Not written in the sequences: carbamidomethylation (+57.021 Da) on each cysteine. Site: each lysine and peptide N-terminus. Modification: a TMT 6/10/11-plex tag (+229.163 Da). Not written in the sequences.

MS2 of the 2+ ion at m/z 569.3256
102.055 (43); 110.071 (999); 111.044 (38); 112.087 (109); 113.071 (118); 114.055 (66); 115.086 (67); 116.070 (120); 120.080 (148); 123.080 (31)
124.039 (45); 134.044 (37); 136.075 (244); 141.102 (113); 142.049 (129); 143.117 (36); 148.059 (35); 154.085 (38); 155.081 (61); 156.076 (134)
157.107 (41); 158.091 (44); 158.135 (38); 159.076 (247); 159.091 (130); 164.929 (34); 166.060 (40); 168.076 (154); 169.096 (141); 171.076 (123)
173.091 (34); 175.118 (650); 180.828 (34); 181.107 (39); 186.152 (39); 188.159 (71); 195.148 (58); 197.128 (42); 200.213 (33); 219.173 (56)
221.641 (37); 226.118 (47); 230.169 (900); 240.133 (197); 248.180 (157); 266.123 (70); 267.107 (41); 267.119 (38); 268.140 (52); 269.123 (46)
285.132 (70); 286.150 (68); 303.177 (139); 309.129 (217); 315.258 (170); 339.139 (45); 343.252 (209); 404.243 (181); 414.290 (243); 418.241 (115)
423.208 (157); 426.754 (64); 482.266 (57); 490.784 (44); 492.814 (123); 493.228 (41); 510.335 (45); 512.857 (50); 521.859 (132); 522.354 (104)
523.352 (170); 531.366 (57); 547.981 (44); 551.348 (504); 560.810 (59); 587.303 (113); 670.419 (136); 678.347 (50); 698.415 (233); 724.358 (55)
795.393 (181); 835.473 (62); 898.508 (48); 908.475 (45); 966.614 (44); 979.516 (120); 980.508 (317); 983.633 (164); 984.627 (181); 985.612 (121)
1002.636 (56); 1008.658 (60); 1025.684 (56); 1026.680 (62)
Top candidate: IAHFHQR
Reliability: 99%
Calculated mass: 1136.6406 Da
Explained intensity: 49%
Bond coverage: 6 of 6
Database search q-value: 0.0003
From protein: 2-amino-3-ketobutyrate coenzyme A ligase, mitochondrial (Gcat, O88986)
Order not fixed by the main ion series: none
Ion assignments:
- imm. H, 110.071
- whole tag, 230.169
- y1, 175.118
- b3, 551.348
- b2, 414.290
- b4, 698.415
- b1, 343.252
- y6, 795.393
- a1, 315.258
- a3, 523.352
- y3-NH3, 423.208
- imm. F, 120.080
- y2, 303.177
- a4, 670.419
- b5++, 418.241
- y4, 587.303
- imm. R-NH3, 112.087
- y2-NH3, 286.150
- b5, 835.473
- prec-NH3++, 560.810
- b6++, 482.266
- y5, 724.358
- y1-NH3, 158.091
- y1-H2O, 157.107
- internal AHFH, 493.228

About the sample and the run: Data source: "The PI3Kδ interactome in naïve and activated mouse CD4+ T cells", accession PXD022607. The sample was sourced from Mus musculus. Sample conditions: material: CD4+ T cell blasts; extract: streptavidin affinity purification; mixed: p110δ-AviTag vs control pull-down, unstimulated vs TCR-stimulated. Proteins were proteolysed with trypsin. The spectra come from Q Exactive Plus, and fragmentation was by HCD.